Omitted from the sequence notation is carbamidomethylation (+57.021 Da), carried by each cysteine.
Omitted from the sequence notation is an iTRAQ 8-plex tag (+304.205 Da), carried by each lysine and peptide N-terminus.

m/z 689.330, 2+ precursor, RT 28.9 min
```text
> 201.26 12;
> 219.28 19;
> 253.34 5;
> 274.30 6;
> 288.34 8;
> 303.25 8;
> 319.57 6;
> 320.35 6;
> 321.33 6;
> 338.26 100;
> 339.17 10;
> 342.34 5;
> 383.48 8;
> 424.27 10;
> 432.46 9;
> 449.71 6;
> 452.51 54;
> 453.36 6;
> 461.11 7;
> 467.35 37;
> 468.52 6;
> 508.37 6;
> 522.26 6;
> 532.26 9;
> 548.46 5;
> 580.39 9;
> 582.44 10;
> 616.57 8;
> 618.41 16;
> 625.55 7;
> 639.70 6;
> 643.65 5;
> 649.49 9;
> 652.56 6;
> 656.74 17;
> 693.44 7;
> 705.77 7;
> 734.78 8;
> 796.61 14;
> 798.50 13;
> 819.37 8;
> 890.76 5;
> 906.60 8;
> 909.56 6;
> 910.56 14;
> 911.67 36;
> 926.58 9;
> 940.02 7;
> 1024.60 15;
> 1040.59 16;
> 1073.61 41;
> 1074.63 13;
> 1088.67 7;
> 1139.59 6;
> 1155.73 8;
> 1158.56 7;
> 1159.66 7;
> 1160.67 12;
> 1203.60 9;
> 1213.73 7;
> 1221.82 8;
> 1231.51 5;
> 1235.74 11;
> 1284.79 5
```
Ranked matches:
* FQSEDEYR: 99%
PTMs: only the fixed ones | Chemical formula: C53[13C]7H88N15[15N]O21 | Intensity explained: 45% | Bond coverage: 6 of 7 | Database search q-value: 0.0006
Peak labels: 321.33: y2-NH3+ | 338.26: y2+ | 452.51: b1+ | 453.36: b1+ isotope | 467.35: y3+ | 468.52: y3+ isotope | 580.39: b2+ | 582.44: y4+ | 649.49: b3-H2O+ | 693.44: y5-H2O+ | 796.61: b4+ | 798.50: y6+ | 909.56: y7-NH3+ | 911.67: b5+ | 926.58: y7+ | 1040.59: b6+ | 1203.60: b7+

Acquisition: The sample analysed here came from Rattus rattus. Recorded for this sample: material: INS-1E insulinoma cells; strain: INS-1E. The proteins underwent trypsin digestion. Peptides were fragmented with CID and the spectra were recorded on LTQ Orbitrap Velos. The fragment scans are low resolution (about ±0.5 m/z).